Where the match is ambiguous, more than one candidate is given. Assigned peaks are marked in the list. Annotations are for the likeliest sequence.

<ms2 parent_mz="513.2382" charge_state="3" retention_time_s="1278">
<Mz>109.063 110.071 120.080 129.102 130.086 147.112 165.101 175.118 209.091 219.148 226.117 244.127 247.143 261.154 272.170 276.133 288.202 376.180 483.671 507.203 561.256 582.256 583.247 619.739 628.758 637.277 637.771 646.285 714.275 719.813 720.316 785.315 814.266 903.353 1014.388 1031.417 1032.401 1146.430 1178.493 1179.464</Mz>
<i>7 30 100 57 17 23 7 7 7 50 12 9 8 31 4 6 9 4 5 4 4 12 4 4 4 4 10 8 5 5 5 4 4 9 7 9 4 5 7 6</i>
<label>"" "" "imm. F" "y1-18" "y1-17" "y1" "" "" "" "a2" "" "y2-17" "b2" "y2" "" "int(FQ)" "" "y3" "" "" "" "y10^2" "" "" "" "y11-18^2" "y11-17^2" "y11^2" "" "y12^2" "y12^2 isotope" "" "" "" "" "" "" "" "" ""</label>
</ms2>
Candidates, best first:
#1 VFQGEREMANDNK - very high
Modifications: none | Calculated monoisotopic mass: 1536.6991 Da | Share of listed intensity explained: 67% | Cleavages seen: 6 of 12 | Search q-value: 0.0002 | Source protein: Chaperone protein DnaK (dnaK, A0A0K2GDF1) | Observed mass: 1536.693 Da

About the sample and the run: The sample analysed here came from Nitrospira moscoviensis. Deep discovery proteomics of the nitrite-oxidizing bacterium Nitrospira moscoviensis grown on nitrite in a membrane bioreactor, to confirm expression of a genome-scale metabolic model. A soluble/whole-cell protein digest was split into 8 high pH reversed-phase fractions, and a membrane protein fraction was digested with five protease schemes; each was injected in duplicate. Proteins were cut into peptides with trypsin. MS used: Q Exactive.